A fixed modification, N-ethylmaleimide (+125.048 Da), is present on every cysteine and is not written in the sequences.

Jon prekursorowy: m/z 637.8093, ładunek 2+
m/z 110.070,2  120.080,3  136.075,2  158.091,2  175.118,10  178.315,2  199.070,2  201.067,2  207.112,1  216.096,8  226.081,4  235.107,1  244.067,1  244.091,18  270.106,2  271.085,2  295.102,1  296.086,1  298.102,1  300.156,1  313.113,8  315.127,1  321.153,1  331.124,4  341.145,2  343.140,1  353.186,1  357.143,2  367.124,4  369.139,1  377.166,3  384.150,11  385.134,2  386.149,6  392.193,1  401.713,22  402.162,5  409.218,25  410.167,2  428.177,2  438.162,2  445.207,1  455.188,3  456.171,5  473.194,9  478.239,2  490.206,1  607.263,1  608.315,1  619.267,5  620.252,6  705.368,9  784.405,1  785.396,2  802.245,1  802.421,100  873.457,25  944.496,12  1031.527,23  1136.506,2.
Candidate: NESAAPPASQFR
ID confidence: 98%
Modifications: none | Theoretical neutral mass: 1273.6051 Da | Precursor mass error: -0.8 ppm | Backbone bonds with an ion: 7 of 11 | Residues whose order the peaks leave open: N1-E2, A8-F11
Annotated peaks: imm F = 120.080 | y1-NH3 = 158.091 | y1 = 175.118 | a2 = 216.096 | b2-H2O = 226.081 | b2 = 244.091 | b3-H2O = 313.113 | b3 = 331.124 | y6(2+) = 353.186 | b4-H2O = 384.150 | b4-NH3 = 385.134 | y7(2+) = 401.713 | b4 = 402.162 | a5 = 445.207 | b5-H2O = 455.188 | b5-NH3 = 456.171 | b5 = 473.194 | y5 = 608.315 | y6 = 705.368 | y7-H2O = 784.405 | y7-NH3 = 785.396 | y7 = 802.421 | y8 = 873.457 | y9 = 944.496 | y10 = 1031.527

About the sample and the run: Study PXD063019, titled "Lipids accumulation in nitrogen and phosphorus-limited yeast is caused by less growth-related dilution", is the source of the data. The study covers Yarrowia lipolytica and Rhodotorula toruloides. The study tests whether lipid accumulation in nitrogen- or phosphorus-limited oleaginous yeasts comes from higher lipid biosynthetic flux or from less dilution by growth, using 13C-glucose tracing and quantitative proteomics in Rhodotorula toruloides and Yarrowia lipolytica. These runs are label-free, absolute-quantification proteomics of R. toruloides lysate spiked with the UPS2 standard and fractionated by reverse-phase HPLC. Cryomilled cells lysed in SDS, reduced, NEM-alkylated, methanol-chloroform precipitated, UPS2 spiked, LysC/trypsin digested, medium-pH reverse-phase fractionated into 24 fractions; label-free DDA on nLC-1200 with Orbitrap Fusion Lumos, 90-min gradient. Sample details: strain: IFO0880; material: cells; method: label-free data-dependent acquisition, Orbitrap Fusion Lumos. Proteolysis was carried out with trypsin. Fragmented by HCD.